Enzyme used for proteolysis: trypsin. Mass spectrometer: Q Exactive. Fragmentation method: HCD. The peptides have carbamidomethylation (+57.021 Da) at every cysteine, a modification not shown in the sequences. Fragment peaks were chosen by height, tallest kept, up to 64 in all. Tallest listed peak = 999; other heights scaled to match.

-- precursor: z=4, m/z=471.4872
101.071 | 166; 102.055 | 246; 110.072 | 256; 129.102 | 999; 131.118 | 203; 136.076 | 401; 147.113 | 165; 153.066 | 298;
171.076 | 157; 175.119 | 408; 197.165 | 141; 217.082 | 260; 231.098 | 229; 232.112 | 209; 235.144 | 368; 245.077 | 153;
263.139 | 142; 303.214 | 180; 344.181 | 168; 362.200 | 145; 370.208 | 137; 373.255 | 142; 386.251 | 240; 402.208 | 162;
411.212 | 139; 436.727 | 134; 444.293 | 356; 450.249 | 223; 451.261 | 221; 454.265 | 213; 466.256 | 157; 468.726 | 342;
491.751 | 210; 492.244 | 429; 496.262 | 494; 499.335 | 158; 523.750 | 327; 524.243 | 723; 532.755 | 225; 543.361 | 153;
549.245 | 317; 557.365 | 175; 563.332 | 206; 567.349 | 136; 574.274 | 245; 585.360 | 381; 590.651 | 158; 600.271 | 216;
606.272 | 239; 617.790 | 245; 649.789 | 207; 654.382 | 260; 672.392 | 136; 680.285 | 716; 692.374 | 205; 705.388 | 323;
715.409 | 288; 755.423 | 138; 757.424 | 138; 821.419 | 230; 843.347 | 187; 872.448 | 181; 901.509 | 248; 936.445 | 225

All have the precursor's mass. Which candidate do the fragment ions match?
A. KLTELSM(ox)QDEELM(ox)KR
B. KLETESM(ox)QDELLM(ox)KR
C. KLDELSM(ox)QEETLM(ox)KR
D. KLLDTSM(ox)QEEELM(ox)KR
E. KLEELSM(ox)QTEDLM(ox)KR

A, i.e. KLTELSM(ox)QDEELM(ox)KR.

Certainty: near certain
Fragment ions: [(524.243, "y8-NH3 2+"), (175.119, "y1"), (585.360, "b5"), (468.726, "y7 2+"), (523.750, "y8-H2O 2+"), (654.382, "b6-H2O"), (102.055, "imm. E"), (617.790, "y10-CH4SO 2+"), (574.274, "y9-CH4SO 2+"), (386.251, "y3-CH4SO"), (606.272, "y9 2+"), (821.419, "y6"), (532.755, "y8 2+"), (936.445, "y7"), (450.249, "y3"), (454.265, "b4-H2O"), (649.789, "y10 2+"), (563.332, "y4"), (692.374, "y5"), (872.448, "y7-CH4SO"), (303.214, "y2"), (557.365, "a5"), (344.181, "internal LTE"), (101.071, "imm. Q"), (402.208, "y6-H2O 2+"), (499.335, "y4-CH4SO"), (411.212, "y6 2+"), (757.424, "y6-CH4SO"), (672.392, "b6"), (567.349, "b5-H2O"), (436.727, "y7-CH4SO 2+")]